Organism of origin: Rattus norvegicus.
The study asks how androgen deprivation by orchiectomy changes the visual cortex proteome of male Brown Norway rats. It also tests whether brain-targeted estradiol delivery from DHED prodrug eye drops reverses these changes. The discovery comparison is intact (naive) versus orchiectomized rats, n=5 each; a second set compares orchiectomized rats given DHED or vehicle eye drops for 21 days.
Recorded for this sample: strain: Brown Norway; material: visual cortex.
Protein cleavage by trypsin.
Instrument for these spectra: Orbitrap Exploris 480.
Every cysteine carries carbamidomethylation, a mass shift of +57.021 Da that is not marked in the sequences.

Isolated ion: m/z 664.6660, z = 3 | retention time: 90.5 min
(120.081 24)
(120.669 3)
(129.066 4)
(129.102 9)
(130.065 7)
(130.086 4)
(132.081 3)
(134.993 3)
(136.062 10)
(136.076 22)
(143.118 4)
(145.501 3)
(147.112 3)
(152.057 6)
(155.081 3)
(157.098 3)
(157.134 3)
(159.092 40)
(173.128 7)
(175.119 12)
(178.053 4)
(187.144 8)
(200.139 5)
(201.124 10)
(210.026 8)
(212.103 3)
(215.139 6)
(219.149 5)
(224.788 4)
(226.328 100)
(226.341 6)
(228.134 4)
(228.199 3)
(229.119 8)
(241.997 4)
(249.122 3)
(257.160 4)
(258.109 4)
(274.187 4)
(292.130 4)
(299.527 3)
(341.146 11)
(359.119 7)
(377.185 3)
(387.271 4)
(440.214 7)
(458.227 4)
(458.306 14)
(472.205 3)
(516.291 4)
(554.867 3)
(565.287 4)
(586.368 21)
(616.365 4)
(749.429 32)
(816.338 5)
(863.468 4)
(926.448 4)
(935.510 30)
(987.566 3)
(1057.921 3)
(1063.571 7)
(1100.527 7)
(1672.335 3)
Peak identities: 175.12 y1 +R, 274.19 y2 +V, 387.27 y3 +L, 458.31 y4 +A, 586.37 y5 +Q, 749.43 y6 +Y, 935.51 y7 +W, 1063.57 y8 +Q, 258.11 b2 +EQ, 458.23 b4 +TV, 816.34 b7 +QDD, 257.16 y2-NH3, 341.15 b3-H2O, 440.21 b4-H2O, 359.12 int(QDD), 472.21 int(QDDL), 136.08 immonium Y, 159.09 immonium W
Best hit: EQTVQDDLQWYQALVR, probability 99%
Mods: none | Theoretical neutral mass: 1990.9749 Da | Matched intensity: 42% | Bond coverage: 11 of 15 | Observed mass: 1990.976 Da | Order not shown by the fragments: E1-Q2, T3-V4, Q5-D7